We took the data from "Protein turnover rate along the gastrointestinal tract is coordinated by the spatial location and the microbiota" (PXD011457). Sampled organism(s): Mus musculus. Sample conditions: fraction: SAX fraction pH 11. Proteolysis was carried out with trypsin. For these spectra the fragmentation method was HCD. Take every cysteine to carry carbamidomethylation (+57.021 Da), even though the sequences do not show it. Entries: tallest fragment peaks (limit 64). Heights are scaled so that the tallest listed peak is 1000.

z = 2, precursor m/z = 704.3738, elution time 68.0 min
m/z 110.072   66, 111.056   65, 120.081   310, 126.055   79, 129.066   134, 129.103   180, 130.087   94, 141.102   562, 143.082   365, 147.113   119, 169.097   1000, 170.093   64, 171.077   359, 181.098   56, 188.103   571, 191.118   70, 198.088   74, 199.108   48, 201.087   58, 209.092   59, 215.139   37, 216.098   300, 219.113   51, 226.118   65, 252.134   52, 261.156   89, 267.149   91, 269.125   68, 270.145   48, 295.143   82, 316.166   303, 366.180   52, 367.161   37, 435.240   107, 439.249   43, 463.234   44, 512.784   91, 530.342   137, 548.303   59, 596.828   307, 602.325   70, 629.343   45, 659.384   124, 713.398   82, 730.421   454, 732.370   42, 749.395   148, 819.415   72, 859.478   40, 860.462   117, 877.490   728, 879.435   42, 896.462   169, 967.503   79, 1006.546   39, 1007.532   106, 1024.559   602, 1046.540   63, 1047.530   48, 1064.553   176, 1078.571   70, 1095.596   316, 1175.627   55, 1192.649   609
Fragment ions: y1 +K = 147.113, y2 +N = 261.156, y4 +RL = 530.342, y5 +E = 659.384, y6 +A = 730.421, y7 +F = 877.490, y7 2+ = 439.249, y8 +F = 1024.559, y8 2+ = 512.784, y9 +A = 1095.596, y9 2+ = 548.303, y10 +P = 1192.649, y10 2+ = 596.828, b2 +NT = 216.098, y1-H2O = 129.103, y1-NH3 = 130.087, y6-NH3 = 713.398, y7-H2O = 859.478, y7-NH3 = 860.462, y8-H2O = 1006.546, y8-NH3 = 1007.532, y9-NH3 = 1078.571, y10-NH3 = 1175.627, b2-H2O = 198.088, b3-H2O = 295.143, b4-H2O = 366.180, b4-NH3 = 367.161, a2 = 188.103, internal-PA-CO = 141.102, internal-PA = 169.097, internal-TP-H2O = 181.098, internal-AF-CO = 191.118, internal-TP = 199.108, internal-AE = 201.087, internal-AF = 219.113, internal-TPA-H2O = 252.134, internal-TPA = 270.145, internal-PAF = 316.166, internal-PAFF = 463.234, F immonium = 120.081
Possible identities:
1) NTPAFFAERLNK 99%
Theoretical neutral mass: 1406.7306 Da
Precursor error: +1.7 ppm
Share of listed intensity explained: 76%
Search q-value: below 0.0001
From protein: Annexin A11 (Anxa11, P97384)
Location: 429-440
Organism: Mus musculus